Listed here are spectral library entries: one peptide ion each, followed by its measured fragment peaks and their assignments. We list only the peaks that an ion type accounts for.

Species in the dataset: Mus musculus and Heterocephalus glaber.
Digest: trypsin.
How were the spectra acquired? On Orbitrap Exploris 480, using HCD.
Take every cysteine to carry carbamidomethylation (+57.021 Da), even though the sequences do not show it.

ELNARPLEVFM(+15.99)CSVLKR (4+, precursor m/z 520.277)
#1 m/z = 992.529 height = 18 ann = y8-CH4SO+
#2 m/z = 909.466 height = 26 ann = y7+
#3 m/z = 905.487 height = 24 ann = b8-H2O+
#4 m/z = 845.464 height = 33 ann = y7-CH4SO+
#5 m/z = 776.438 height = 19 ann = b7-H2O+
#6 m/z = 762.428 height = 100 ann = y6+
#7 m/z = 681.368 height = 29 ann = b6+
#8 m/z = 612.659 height = 25 ann = y15+++
#9 m/z = 602.404 height = 55 ann = y5+
#10 m/z = 578.304 height = 34 ann = y9++
#11 m/z = 566.305 height = 23 ann = b5-H2O+
#12 m/z = 528.771 height = 55 ann = y8++
#13 m/z = 496.771 height = 36 ann = y8-CH4SO++
#14 m/z = 455.235 height = 46 ann = y7++
#15 m/z = 423.236 height = 21 ann = y7-CH4SO++
#16 m/z = 416.298 height = 30 ann = y3+
#17 m/z = 342.189 height = 20 ann = int NAR
#18 m/z = 339.166 height = 23 ann = b3-H2O+
#19 m/z = 215.139 height = 55 ann = a2+
#20 m/z = 187.108 height = 23 ann = int SV
#21 m/z = 175.120 height = 22 ann = y1+
#22 m/z = 120.081 height = 83 ann = imm(F)
Confidence: very strong, 99%

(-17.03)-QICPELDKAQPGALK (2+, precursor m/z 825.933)
#1 m/z = 1266.702 height = 46 ann = y12+
#2 m/z = 1166.556 height = 22 ann = b10+
#3 m/z = 1040.614 height = 25 ann = y10+
#4 m/z = 1038.503 height = 10 ann = b9+
#5 m/z = 927.530 height = 33 ann = y9+
#6 m/z = 817.404 height = 9 ann = precursor-NH3++
#7 m/z = 812.497 height = 21 ann = y8+
#8 m/z = 714.373 height = 19 ann = y13++ M+1
#9 m/z = 713.870 height = 15 ann = y13++
#10 m/z = 684.400 height = 19 ann = y7+
#11 m/z = 633.858 height = 53 ann = y12++
#12 m/z = 611.246 height = 14 ann = b5+
#13 m/z = 485.309 height = 100 ann = y5+
#14 m/z = 455.214 height = 29 ann = int PELD
#15 m/z = 385.155 height = 47 ann = b3+
#16 m/z = 339.204 height = 10 ann = int PGAL
#17 m/z = 260.197 height = 16 ann = y2+
#18 m/z = 227.102 height = 35 ann = int PE
#19 m/z = 226.119 height = 14 ann = int QP
#20 m/z = 147.113 height = 24 ann = y1+
#21 m/z = 133.043 height = 57 ann = imm(C(cam))
#22 m/z = 129.103 height = 17 ann = y1-H2O+
Confidence: very strong, 99%